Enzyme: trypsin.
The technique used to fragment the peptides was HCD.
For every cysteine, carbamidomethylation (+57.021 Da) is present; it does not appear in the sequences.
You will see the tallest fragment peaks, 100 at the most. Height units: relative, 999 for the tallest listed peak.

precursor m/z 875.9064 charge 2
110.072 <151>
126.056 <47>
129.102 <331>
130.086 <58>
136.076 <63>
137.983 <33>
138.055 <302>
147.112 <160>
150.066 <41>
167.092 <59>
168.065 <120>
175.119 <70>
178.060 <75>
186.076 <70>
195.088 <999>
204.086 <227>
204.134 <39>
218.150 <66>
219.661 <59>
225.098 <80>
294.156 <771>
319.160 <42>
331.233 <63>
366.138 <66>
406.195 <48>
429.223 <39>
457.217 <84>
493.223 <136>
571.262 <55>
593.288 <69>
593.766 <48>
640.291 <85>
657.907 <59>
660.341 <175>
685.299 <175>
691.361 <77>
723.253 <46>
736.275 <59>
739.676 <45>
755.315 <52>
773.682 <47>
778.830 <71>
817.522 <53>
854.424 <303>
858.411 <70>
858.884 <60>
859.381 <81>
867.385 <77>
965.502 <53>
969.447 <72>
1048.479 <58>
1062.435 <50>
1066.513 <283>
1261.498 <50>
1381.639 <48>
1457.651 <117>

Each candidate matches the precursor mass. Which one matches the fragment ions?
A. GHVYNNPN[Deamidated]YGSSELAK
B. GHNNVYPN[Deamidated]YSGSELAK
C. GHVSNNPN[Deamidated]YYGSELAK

Select A (GHVYNNPN[Deamidated]YGSSELAK). The number of matched b and y ions is 13 for A, 9 for B and 6 for C.

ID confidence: confident
Peak assignments: H immonium = 110.072; y1-H2O = 129.102; y1-NH3 = 130.086; Y immonium = 136.076; y1 = 147.112; a2 = 167.092; b2 = 195.088; y2 = 218.150; b3 = 294.156; y3 = 331.233; a4 = 429.223; b4 = 457.217; b5 = 571.262; b6 = 685.299; y7 = 691.361; y8 = 854.424; prec-NH3(2+) = 867.385; y9 = 969.447; y10 = 1066.513; y13 = 1457.651